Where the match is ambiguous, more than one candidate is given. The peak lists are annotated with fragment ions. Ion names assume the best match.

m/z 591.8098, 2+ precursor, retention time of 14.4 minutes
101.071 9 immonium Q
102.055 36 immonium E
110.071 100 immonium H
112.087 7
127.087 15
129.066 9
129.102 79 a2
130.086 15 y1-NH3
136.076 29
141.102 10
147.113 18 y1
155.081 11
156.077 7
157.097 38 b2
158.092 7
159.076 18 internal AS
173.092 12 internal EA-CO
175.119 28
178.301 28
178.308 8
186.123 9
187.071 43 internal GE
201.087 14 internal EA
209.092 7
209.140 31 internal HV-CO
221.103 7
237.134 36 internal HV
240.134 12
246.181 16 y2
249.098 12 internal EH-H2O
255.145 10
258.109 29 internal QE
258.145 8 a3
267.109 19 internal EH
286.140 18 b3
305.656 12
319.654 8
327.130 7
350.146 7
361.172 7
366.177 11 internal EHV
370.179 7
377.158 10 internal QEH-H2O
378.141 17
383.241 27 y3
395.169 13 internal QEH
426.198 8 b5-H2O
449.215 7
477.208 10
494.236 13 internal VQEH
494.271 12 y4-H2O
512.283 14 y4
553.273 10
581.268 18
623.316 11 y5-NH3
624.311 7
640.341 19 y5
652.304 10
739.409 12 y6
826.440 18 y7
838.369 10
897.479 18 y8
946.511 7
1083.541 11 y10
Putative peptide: VGEASVQEHVK
Assignment confidence: high
Not ruled out: nothing close
Mods: none | Chemical formula: C50H83N15O18 | Calculated monoisotopic mass: 1181.6041 Da | Precursor mass error: +0.8 ppm | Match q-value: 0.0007 | Neutral mass: 1181.605 Da

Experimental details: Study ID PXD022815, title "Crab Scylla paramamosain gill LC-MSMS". The sample comes from Scylla paramamosain. The protein sample was treated with trypsin for digestion. The instrument in this experiment was Orbitrap Fusion Lumos; ions were fragmented by HCD.